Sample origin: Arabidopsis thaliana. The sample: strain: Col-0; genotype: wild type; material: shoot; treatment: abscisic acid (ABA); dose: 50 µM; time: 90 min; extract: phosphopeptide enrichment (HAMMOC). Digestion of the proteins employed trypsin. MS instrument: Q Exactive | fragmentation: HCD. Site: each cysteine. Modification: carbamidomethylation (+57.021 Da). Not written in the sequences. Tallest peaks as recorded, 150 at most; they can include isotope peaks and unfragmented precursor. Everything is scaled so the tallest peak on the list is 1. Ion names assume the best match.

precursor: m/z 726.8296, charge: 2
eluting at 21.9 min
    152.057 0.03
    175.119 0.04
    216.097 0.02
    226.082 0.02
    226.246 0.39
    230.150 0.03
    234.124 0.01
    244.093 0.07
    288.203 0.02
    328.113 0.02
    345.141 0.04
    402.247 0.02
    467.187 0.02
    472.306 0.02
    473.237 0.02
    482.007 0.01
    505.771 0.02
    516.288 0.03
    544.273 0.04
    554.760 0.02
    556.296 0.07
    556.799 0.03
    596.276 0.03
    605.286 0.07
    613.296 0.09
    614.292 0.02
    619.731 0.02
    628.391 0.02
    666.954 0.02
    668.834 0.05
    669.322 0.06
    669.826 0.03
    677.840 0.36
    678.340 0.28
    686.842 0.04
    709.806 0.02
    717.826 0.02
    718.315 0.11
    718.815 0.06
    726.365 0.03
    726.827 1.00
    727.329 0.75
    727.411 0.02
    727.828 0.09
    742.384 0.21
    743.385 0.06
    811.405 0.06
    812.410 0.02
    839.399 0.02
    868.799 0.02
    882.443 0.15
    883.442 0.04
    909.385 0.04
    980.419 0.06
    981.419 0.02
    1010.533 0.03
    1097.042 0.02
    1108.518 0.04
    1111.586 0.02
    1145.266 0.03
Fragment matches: y1 = 175.119; a2 = 216.097; b2-18 = 226.082; TK internal = 230.150; b2 = 244.093; y2 = 288.203; b3-17 = 328.113; b3 = 345.141; y3 = 402.247; b4 = 473.237; y9-98^2 = 505.771; y4 = 516.288; b5 = 544.273; y9^2 = 554.760; y10-98^2 = 556.296; y10-98^2 M+1 = 556.799; y10-18^2 = 596.276; y10^2 = 605.286; b6-98 = 613.296; p-98^2 = 677.840; p-98^2 M+1 = 678.340; p-18^2 = 717.826; p-17^2 = 718.315; p-17^2 M+1 = 718.815; p^2 = 726.827; p^2 M+1 = 727.329; p^2 M+2 = 727.828; y6 = 742.384; y6 M+1 = 743.385; y7-98 = 811.405; y7-98 M+1 = 812.410; y8-98 = 882.443; y8-98 M+1 = 883.442; y7 = 909.385; y8 = 980.419; y8 M+1 = 981.419; y9-98 = 1010.533; y9 = 1108.518; y10-98 = 1111.586
Top hit: NETKAS[Phospho]PENNLR
Certainty: near certain
PTMs: phosphorylation on S6
Formula: C55H94N19O25P
Monoisotopic mass: 1451.6406 Da
Precursor mass error: +2.8 ppm
Share of listed intensity explained: 82%
Bonds covered: 9 of 11
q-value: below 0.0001